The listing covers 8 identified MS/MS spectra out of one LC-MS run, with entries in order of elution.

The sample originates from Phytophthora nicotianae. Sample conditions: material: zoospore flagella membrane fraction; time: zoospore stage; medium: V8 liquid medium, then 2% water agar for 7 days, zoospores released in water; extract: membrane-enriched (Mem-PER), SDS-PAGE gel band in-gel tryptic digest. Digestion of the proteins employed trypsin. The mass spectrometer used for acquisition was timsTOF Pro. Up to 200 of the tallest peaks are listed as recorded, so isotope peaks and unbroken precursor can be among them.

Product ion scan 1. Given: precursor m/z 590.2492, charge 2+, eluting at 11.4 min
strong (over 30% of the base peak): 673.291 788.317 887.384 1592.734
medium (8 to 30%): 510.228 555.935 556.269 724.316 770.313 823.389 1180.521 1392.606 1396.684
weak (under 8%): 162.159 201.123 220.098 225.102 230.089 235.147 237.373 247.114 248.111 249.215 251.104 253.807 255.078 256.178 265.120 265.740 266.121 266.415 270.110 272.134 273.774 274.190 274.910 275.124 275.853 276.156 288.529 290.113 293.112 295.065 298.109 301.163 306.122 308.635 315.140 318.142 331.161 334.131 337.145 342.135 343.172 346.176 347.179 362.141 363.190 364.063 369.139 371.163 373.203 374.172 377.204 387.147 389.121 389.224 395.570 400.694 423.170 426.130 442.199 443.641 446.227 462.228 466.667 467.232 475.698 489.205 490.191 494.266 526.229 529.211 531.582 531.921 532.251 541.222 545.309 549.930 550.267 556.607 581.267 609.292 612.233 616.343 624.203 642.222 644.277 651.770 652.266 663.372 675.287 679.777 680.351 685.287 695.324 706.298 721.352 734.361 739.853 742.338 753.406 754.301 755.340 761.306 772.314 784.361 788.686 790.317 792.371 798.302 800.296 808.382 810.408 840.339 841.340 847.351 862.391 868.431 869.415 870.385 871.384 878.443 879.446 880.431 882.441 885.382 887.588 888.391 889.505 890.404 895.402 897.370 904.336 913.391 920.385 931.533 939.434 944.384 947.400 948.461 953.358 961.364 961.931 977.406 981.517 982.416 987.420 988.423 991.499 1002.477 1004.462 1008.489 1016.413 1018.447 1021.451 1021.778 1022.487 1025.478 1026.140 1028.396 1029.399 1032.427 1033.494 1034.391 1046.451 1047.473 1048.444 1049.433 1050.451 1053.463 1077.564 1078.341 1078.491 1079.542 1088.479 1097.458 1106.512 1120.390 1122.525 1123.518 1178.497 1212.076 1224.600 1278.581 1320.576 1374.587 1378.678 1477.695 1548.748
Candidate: EYVDYM[+15.9949]SEK [0.99]
Mods: oxidation on M6; Elemental formula: C51H74N10O20S; Precursor mass error: +3.1 ppm; Backbone bonds with an ion: 7 of 8; Residues whose order the peaks leave open: E8-K9
Peak assignments: 265.120 a2+, 266.121 a2+ iso1, 276.156 y2+, 293.112 b2+, 337.145 y5++, 363.190 y3+, 374.172 b3-H2O+, 446.227 y4-CH4SO+, 489.205 b4-H2O+, 510.228 y4+, 609.292 y5-CH4SO+, 652.266 b5-H2O+, 673.291 y5+, 724.316 y6-CH4SO+, 770.313 y6-H2O+, 788.317 y6+, 823.389 y7-CH4SO+, 887.384 y7+, 888.391 y7+ iso1, 904.336 b7+, 1050.451 y8+

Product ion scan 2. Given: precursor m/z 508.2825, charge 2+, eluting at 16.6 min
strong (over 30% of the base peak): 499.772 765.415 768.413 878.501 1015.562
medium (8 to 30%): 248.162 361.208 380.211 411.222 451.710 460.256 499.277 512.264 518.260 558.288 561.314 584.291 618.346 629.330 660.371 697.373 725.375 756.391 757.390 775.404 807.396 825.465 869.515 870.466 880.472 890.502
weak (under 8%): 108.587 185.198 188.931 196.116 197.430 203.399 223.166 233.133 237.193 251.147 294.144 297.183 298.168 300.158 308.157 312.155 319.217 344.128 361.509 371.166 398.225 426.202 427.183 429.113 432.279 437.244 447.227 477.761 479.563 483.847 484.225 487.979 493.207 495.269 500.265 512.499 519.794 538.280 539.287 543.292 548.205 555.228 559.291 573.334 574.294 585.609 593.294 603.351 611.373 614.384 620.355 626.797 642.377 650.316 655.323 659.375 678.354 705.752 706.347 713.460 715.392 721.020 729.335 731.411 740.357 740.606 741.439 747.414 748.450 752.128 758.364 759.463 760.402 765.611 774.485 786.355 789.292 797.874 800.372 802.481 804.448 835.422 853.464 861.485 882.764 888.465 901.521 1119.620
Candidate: HLFGELATK [0.99]
Mods: none; Elemental formula: C47H74N12O13; Precursor mass error: +0.6 ppm; Backbone bonds with an ion: 7 of 8; Residues whose order the peaks leave open: T8-K9
Peak assignments: 248.162 y2+, 251.147 b2+, 300.158 int GEL, 380.211 b3-H2O+, 398.225 b3+, 432.279 y4+, 447.227 int LFGE, 499.277 p-H2O++, 499.772 p-NH3++, 561.314 y5+, 584.291 b5+, 618.346 y6+, 697.373 b6+, 747.414 y7-H2O+, 765.415 y7+, 768.413 b7+, 861.485 y8-NH3+, 878.501 y8+, 1015.562 p+

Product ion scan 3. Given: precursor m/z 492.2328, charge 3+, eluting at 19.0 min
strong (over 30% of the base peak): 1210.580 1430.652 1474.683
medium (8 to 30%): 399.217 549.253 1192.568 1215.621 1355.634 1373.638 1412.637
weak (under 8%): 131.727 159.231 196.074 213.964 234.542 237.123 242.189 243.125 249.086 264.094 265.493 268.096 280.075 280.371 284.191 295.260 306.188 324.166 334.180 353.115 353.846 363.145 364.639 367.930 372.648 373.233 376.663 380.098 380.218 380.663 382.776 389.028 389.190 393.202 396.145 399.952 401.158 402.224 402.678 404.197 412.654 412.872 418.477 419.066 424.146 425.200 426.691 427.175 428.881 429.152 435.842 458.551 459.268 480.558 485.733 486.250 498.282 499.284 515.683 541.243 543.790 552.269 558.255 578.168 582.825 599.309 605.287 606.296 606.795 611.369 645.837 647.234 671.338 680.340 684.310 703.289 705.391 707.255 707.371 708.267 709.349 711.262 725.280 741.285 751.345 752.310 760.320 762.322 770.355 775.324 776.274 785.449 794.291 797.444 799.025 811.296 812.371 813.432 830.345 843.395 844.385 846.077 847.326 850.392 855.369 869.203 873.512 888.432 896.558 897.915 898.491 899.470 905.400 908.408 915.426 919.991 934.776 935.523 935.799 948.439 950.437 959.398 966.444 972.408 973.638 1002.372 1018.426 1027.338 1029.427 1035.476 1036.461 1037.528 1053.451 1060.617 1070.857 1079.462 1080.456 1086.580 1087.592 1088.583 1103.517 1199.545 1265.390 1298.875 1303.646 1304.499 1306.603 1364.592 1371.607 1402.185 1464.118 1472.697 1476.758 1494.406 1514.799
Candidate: DGSESTTWLVSHR [0.90]
Mods: none; Elemental formula: C62H95N19O23; Precursor mass error: -5.6 ppm; Backbone bonds with an ion: 8 of 12; Residues whose order the peaks leave open: G2-S3, S5-T6, S11-R13
Peak assignments: 306.188 y5++, 399.217 y3+, 498.282 y4+, 499.284 y4+ iso1, 543.790 y9++, 599.309 y10-H2O++, 611.369 y5+, 671.338 y12-H2O++, 680.340 y12++, 797.444 y6+, 898.491 y7+, 1086.580 y9+, 1087.592 y9+ iso1, 1215.621 y10+

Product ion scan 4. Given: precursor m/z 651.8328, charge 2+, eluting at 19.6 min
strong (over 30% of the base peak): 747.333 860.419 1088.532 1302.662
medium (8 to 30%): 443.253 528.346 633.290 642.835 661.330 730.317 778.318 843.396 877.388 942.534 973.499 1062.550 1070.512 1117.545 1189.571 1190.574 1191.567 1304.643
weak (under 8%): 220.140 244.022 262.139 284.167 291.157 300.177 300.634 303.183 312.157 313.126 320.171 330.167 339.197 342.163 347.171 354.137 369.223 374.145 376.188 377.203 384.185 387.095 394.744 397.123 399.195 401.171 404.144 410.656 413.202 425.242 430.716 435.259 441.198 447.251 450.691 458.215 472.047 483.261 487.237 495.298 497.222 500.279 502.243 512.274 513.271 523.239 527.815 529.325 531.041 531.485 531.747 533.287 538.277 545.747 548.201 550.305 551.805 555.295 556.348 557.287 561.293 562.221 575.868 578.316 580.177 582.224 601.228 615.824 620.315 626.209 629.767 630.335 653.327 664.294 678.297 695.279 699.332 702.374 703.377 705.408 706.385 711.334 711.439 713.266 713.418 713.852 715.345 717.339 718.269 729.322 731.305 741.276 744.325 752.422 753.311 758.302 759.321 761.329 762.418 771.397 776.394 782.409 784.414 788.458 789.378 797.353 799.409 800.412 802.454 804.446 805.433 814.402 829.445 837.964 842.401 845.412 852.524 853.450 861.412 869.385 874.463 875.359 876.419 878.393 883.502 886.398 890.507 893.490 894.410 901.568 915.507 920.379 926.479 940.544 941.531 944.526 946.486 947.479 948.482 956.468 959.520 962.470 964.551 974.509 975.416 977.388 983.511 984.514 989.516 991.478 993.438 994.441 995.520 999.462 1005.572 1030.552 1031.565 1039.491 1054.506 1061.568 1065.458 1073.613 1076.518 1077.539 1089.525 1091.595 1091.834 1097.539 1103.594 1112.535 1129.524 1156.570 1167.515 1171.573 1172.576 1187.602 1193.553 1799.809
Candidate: LTDLLNEQNDK [0.99]
Mods: none; Elemental formula: C54H91N15O22; Precursor mass error: +3.6 ppm; Backbone bonds with an ion: 10 of 10; Residues whose order the peaks leave open: none
Peak assignments: 262.139 y2+, 312.157 b3-H2O+, 330.167 b3+, 376.188 y3+, 425.242 b4-H2O+, 430.716 y7++, 443.253 b4+, 528.346 a5+, 556.348 b5+, 633.290 y5+, 642.835 p-H2O++, 729.322 y6-H2O+, 730.317 y6-NH3+, 747.333 y6+, 782.409 b7-NH3+, 799.409 b7+, 800.412 b7+ iso1, 842.401 y7-H2O+, 843.396 y7-NH3+, 860.419 y7+, 956.468 y8-NH3+, 973.499 y8+, 974.509 y8+ iso1, 1070.512 y9-H2O+, 1088.532 y9+, 1156.570 b10+, 1171.573 y10-H2O+, 1172.576 y10-H2O+ iso1, 1189.571 y10+, 1190.574 y10+ iso1, 1191.567 y10+ iso2, 1302.662 p+

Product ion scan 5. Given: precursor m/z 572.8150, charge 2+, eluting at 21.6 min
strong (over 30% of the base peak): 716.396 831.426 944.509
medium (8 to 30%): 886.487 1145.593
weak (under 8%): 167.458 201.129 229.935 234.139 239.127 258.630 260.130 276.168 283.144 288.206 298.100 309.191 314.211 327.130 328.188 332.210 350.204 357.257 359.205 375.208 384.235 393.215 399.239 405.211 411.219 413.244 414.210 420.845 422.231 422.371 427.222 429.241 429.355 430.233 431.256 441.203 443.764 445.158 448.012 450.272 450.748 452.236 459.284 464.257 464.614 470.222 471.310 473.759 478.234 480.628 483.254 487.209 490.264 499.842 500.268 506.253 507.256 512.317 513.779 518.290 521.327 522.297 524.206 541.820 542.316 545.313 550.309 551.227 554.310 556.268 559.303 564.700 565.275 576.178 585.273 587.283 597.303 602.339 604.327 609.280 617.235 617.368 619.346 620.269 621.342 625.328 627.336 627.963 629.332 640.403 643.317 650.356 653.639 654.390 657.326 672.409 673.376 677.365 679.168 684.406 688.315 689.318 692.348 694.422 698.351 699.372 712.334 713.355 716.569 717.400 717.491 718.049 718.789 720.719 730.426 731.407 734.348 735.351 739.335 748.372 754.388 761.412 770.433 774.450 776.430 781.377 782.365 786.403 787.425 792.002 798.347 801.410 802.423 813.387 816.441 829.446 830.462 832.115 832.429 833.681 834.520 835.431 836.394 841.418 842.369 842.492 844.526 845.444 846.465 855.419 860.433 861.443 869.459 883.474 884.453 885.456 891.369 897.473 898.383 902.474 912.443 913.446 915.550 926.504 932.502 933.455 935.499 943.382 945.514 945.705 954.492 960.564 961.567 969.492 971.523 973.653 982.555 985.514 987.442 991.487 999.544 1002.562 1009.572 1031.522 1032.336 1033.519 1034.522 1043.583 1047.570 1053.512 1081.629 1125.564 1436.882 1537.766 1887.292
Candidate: TVLDPTLETR [0.99]
Mods: none; Elemental formula: C49H85N13O18; Precursor mass error: +1.7 ppm; Backbone bonds with an ion: 8 of 9; Residues whose order the peaks leave open: T9-R10
Peak assignments: 276.168 y2+, 314.211 b3+, 328.188 int VLD, 405.211 y3+, 411.219 b4-H2O+, 427.222 int LDPT, 429.241 b4+, 513.779 y9-NH3++, 518.290 y4+, 522.297 y9++, 619.346 y5+, 627.336 b6+, 699.372 y6-NH3+, 716.396 y6+, 717.400 y6+ iso1, 831.426 y7+, 832.429 y7+ iso1, 869.459 b8+, 926.504 y8-H2O+, 944.509 y8+, 945.514 y8+ iso1, 1043.583 y9+

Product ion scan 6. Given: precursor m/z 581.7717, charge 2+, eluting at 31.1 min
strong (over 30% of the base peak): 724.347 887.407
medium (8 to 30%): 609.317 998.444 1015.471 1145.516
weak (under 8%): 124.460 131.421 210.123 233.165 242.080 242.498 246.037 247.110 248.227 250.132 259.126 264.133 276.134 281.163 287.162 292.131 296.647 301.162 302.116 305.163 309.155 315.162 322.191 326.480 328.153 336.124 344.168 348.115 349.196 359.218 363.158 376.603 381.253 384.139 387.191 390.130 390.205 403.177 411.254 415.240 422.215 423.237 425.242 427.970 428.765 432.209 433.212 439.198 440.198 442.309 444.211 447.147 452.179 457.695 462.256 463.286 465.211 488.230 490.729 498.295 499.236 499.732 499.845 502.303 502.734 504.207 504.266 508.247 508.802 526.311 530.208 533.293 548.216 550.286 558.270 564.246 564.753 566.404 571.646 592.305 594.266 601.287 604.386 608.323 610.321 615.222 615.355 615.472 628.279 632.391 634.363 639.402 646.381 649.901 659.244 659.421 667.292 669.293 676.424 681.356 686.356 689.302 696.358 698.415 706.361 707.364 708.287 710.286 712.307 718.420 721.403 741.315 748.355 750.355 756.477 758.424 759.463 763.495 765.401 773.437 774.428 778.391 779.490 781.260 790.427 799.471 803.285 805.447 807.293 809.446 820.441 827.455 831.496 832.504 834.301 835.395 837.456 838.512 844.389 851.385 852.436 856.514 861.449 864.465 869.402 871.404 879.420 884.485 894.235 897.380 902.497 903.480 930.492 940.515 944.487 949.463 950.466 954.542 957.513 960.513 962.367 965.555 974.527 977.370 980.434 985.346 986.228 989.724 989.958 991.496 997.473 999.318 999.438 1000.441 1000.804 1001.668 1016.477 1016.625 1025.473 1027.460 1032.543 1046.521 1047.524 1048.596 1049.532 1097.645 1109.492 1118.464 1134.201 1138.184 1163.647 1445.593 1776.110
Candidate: FQYDWTFR [0.99]
Mods: none; Elemental formula: C57H71N13O14; Precursor mass error: +3.9 ppm; Backbone bonds with an ion: 6 of 7; Residues whose order the peaks leave open: F7-R8
Peak assignments: 264.133 int QY-CO, 276.134 b2+, 292.131 int QY, 296.647 y4-NH3++, 302.116 int DW, 305.163 y4++, 322.191 y2+, 423.237 y3+, 439.198 b3+, 440.198 b3+ iso1, 444.211 y6++, 499.236 y7-H2O++, 508.247 y7++, 609.317 y4+, 610.321 y4+ iso1, 724.347 y5+, 869.402 y6-H2O+, 887.407 y6+, 997.473 y7-H2O+, 998.444 y7-NH3+, 1015.471 y7+, 1016.477 y7+ iso1

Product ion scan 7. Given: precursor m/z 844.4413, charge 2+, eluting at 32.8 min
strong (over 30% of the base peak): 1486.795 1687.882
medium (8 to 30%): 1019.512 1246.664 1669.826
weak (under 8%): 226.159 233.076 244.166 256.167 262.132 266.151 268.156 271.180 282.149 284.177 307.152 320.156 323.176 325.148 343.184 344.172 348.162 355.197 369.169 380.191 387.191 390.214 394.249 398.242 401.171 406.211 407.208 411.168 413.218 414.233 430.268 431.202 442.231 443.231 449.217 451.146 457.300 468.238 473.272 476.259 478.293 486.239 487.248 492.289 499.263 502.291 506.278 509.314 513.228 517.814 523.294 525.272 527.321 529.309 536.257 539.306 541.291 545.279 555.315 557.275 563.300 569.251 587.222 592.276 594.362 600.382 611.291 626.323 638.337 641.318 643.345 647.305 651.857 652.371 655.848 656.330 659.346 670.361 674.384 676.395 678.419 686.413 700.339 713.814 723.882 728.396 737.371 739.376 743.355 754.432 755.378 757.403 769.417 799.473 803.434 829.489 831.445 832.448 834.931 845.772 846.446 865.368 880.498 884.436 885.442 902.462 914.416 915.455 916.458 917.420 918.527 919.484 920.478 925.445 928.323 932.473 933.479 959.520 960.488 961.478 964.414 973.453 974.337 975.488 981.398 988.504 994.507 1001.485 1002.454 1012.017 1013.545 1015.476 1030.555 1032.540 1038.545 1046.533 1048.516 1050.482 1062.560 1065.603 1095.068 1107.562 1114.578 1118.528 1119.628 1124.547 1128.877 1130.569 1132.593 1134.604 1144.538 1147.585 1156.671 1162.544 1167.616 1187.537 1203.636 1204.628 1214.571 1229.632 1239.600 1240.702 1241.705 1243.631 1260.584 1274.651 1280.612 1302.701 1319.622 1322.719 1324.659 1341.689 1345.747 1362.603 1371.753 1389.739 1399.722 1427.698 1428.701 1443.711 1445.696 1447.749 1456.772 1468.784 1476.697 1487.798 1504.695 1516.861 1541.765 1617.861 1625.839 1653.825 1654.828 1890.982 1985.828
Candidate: GPSTVVDLDQLDTLSK [0.90]
Mods: none; Elemental formula: C72H122N18O28; Precursor mass error: +0.3 ppm; Backbone bonds with an ion: 11 of 15; Residues whose order the peaks leave open: G1-S3, D12-T13, L14-S15
Peak assignments: 325.148 b4-H2O+, 430.268 y4-H2O+, 442.231 b5+, 443.231 b5+ iso1, 523.294 b6-H2O+, 541.291 b6+, 563.300 y5+, 656.330 b7+, 676.395 y6+, 723.882 y13++, 769.417 b8+, 884.436 b9+, 902.462 y8-NH3+, 919.484 y8+, 994.507 b10-H2O+, 1032.540 y9+, 1107.562 b11-H2O+, 1130.569 y10-NH3+, 1147.585 y10+, 1229.632 y11-NH3+, 1246.664 y11+, 1324.659 b13-NH3+, 1341.689 b13+, 1345.747 y12+, 1541.765 b15+, 1687.882 p+
Looks chimeric with: M[+15.9949]ISTPLAETEAQILR (2+), giving 348.162 b3+, 659.346 b6+, 959.520 y8+, 1030.555 y9+, 1240.702 y11+

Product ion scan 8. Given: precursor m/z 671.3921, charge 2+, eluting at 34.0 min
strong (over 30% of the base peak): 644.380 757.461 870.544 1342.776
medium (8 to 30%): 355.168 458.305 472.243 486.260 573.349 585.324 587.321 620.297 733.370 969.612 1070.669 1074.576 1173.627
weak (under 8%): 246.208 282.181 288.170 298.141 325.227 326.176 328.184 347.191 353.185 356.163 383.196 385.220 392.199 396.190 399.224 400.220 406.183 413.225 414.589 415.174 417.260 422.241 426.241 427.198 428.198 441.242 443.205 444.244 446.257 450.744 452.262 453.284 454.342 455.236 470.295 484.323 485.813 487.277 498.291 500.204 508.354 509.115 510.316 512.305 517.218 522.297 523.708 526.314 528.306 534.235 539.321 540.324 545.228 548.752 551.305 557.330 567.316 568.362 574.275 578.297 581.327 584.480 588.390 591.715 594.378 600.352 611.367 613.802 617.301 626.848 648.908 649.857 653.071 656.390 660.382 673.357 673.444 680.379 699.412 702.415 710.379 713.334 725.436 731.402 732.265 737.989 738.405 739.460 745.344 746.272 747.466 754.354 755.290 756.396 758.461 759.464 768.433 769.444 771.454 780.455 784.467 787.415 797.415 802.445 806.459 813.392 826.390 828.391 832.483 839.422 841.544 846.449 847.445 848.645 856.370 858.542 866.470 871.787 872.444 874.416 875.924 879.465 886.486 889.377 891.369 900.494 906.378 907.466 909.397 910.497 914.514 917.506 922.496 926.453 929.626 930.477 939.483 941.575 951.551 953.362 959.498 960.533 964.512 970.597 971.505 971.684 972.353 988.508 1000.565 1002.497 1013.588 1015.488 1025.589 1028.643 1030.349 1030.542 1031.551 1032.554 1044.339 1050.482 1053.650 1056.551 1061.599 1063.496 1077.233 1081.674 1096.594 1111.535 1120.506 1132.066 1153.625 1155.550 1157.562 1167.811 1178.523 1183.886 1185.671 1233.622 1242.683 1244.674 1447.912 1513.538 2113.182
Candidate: VGDTVLLADGLIR [0.99]
Mods: none; Elemental formula: C59H104N16O19; Precursor mass error: +2.4 ppm; Backbone bonds with an ion: 8 of 12; Residues whose order the peaks leave open: V1-G2, G10-R13
Peak assignments: 355.168 b4-H2O+, 399.224 int DGLI, 444.244 a5+, 458.305 y4+, 472.243 b5+, 557.330 a6+, 567.316 b6-H2O+, 585.324 b6+, 644.380 y6+, 739.460 y7-H2O+, 757.461 y7+, 758.461 y7+ iso1, 759.464 y7+ iso2, 769.444 b8+, 866.470 b9-H2O+, 870.544 y8+, 969.612 y9+, 1053.650 y10-NH3+, 1070.669 y10+, 1185.671 y11+